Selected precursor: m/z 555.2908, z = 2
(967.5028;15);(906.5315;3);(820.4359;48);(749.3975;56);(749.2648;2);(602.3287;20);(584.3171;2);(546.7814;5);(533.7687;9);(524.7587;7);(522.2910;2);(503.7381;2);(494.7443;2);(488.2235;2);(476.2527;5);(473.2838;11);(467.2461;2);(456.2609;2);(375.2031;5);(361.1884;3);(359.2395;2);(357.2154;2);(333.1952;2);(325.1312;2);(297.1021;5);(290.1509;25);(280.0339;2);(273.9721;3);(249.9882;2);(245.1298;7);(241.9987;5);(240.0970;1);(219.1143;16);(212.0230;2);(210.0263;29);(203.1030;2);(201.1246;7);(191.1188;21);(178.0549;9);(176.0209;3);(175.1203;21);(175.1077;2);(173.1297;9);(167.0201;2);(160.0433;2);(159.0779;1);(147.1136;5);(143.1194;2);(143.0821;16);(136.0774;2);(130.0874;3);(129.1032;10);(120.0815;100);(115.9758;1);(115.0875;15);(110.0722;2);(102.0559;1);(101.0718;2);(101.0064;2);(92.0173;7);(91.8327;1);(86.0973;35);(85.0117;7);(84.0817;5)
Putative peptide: AAFAFENALR (99%)
Calculated mass: 1108.5665 Da
Intensity explained: 70%
Assigned peaks: 86.0973: immonium L/I; 102.0559: immonium E; 115.0875: a2; 120.0815: immonium F; 143.0821: b2; 175.1203: y1; 191.1188: internal AF-CO; 219.1143: internal AF; 290.1509: b3; 333.1952: a4; 359.2395: y3; 361.1884: b4; 375.2031: y6^2; 456.2609: y4-NH3; 473.2838: y4; 546.7814: parent-NH3^2; 584.3171: y5-H2O; 602.3287: y5; 749.3975: y6; 820.4359: y7; 967.5028: y8

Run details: Enzymatic digestion was performed using trypsin. The measurements were made on Q Exactive.